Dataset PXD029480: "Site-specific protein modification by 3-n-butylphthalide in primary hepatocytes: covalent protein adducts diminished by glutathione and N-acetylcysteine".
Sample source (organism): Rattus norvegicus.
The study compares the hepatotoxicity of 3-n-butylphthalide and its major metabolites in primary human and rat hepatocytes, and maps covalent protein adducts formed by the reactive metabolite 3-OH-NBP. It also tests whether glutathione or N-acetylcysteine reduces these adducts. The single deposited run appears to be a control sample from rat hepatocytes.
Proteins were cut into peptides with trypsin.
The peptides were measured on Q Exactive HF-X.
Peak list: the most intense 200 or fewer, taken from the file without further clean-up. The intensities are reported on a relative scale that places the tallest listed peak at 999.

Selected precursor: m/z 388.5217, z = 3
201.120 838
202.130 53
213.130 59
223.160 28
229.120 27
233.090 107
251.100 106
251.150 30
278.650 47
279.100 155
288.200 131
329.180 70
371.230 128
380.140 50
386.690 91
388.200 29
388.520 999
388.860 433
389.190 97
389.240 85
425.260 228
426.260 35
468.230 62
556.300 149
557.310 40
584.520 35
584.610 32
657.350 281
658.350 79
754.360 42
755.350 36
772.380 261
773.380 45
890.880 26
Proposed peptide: DIYDTMHLR 99%
Modified residues: none | Chemical formula: C50H78N14O16S | Theoretical neutral mass: 1162.5441 Da | Precursor error: -0.7 ppm | Protein match: NADH dehydrogenase [ubiquinone] 1 alpha subcomplex subunit 9, mitochondrial (Ndufa9, Q5BK63) | Position in protein: 87-95 | Species: Rattus norvegicus | Peptide ends: one end was not made by the enzyme | Order not shown by the fragments: D1-I2, L8-R9
Identified fragments:
mz,ion
201.120,a2
213.130,y3²⁺
229.120,b2
251.150,internal HL
278.650,y4²⁺
288.200,y2
329.180,y5²⁺
386.690,y6²⁺
388.520,p³⁺
425.260,y3
426.260,y3 13C
468.230,y7²⁺
556.300,y4
657.350,y5
658.350,y5 13C
754.360,y6-H2O
755.350,y6-NH3
772.380,y6
773.380,y6 13C